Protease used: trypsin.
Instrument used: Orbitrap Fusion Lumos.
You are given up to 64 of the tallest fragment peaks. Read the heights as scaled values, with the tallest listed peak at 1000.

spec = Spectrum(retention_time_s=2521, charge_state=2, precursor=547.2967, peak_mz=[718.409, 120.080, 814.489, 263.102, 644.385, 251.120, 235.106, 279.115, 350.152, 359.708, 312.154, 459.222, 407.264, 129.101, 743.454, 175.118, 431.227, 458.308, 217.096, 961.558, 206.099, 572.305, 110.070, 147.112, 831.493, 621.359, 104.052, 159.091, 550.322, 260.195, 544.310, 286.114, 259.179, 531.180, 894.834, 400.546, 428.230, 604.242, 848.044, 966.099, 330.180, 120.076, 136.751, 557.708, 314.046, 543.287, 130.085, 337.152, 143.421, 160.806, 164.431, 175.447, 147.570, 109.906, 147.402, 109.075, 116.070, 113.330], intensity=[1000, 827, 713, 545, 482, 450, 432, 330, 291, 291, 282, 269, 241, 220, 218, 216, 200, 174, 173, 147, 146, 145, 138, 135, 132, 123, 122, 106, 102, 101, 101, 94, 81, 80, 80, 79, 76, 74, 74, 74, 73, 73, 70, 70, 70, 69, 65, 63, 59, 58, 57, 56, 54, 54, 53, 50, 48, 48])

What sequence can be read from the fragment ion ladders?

Precursor neutral mass is 1092.579 Da (m/z 547.2967, charge state 2+).

y ladder, read from the C-terminal end, beginning with water plus a proton (19.018):
y1 147.112: +128.094 = K
y2 260.195: +113.083 = L/I
y3 407.264: +147.069 = F
y4 550.322: +143.058 = E(+14.02)
y5 621.359: +71.037 = A
y6 718.409: +97.050 = P
y7 831.493: +113.084 = L/I
Subtract the last y ion from the whole peptide (MH+): 262.09 = a gap (could be D + F, or M + M, in either order)

Putting the steps together: <gap 262.09>LPAE(me)FLK. This is not a full sequence. I and L are not distinguished.

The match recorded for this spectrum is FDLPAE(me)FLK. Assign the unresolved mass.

262.09: FD, 262.095 by calculation
The whole peptide comes to 1092.586 Da, against 1092.579 measured.

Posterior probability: 0.90
Interpreted peaks:
* 147.11 = y1
* 260.20 = y2
* 407.26 = y3
* 550.32 = y4
* 621.36 = y5
* 718.41 = y6
* 359.71 = y6(2+)
* 831.49 = y7
* 263.10 = b2
* 129.10 = y1-H2O
* 130.09 = y1-NH3
* 235.11 = a2
* 312.15 = internal PAE(me)
* 459.22 = internal PAE(me)F
* 572.31 = internal PAE(me)FL
* 120.08 = F immonium